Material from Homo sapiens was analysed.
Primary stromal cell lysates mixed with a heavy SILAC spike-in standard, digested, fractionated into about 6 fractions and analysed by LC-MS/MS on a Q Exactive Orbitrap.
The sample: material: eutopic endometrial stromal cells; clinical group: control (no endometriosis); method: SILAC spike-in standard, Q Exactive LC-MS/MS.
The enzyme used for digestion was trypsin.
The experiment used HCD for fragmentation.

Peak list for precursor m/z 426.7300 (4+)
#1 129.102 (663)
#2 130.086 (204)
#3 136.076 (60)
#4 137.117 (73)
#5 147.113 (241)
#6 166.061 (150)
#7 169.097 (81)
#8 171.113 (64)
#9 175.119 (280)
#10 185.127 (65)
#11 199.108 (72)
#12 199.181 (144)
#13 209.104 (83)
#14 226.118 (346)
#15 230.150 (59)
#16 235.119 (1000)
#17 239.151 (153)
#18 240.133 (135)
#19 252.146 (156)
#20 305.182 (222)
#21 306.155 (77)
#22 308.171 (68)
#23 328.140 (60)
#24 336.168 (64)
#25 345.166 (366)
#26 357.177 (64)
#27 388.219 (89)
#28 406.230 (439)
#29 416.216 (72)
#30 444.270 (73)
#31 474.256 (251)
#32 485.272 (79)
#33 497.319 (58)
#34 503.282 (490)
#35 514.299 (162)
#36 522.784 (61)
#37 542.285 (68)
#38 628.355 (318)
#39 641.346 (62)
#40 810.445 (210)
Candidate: HPQ[+0.9840]KPAPHAVHPTGTK
Confidence: likely, 65%
Close rivals: HPQKPAPHAVHPTGTK at M+1 (unlikely, 35%)
Species: Homo sapiens
Measured neutral mass: 1702.891 Da
Fragment assignments (best match):
y1-H2O: 129.102
y1-NH3: 130.086
y1: 147.113
internal PA: 169.097
internal AV: 171.113
internal PT: 199.108
internal HA: 209.104
y2-H2O: 230.150
b2: 235.119
y5^2: 252.146
y3: 305.182
internal APH: 306.155
internal HAV: 308.171
a3: 336.168
internal PTGT: 357.177
y4-H2O: 388.219
y4: 406.230
y9^2: 474.256
y5-H2O: 485.272
y5: 503.282
y10^2: 522.784
internal PHAVH: 542.285
y8: 810.445